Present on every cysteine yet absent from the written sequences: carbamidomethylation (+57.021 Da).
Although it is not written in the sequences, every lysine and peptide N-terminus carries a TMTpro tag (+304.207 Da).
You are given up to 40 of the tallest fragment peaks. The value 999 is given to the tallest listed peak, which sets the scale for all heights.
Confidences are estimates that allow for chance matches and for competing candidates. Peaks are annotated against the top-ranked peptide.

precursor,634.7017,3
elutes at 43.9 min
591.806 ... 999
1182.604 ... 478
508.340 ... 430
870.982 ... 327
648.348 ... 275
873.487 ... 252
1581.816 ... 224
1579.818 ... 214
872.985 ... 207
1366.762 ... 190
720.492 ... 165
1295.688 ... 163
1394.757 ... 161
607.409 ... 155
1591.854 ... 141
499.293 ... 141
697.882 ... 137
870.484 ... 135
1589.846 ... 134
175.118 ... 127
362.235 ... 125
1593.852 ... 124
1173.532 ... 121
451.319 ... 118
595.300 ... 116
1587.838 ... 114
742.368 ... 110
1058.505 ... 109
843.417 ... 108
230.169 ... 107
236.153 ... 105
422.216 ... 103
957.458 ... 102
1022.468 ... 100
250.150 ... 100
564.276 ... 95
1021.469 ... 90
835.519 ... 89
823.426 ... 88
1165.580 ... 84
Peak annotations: 451.319 -> y1 +K, 508.340 -> y2 +G, 607.409 -> y3 +V, 720.492 -> y4 +L, 835.519 -> y5 +D, 1182.604 -> b7, 591.806 -> b7^2, 1295.688 -> b8 +L, 648.348 -> b8^2, 1394.757 -> b9 +V, 697.882 -> b9^2, 823.426 -> b4-NH3, 1165.580 -> b7-NH3, 1366.762 -> a9
Best match: SRYEQVDLVGK
Match confidence: 99%
Runners-up: n/a
Modified residues: only the fixed ones
Calculated monoisotopic mass: 1901.0868 Da
Precursor mass error: -1.8 ppm
Matched intensity: 49%
Bond coverage: 5 of 10
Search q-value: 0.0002
Residues whose order the peaks leave open: S1-V6

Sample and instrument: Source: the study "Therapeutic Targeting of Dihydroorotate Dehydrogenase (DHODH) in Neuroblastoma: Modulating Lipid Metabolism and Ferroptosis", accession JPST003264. Sample: Homo sapiens. Conditions of this sample: strain: SK-N-BE(2)C; material: cells; medium: DMEM with 10% fetal bovine serum; mixed conditions: Regorafenib vs DMSO vehicle, DHODH shRNA knockdown vs LacZ control; fraction: fraction 7. Cleaved with trypsin. Fragmentation: HCD; instrument: Orbitrap Fusion Lumos.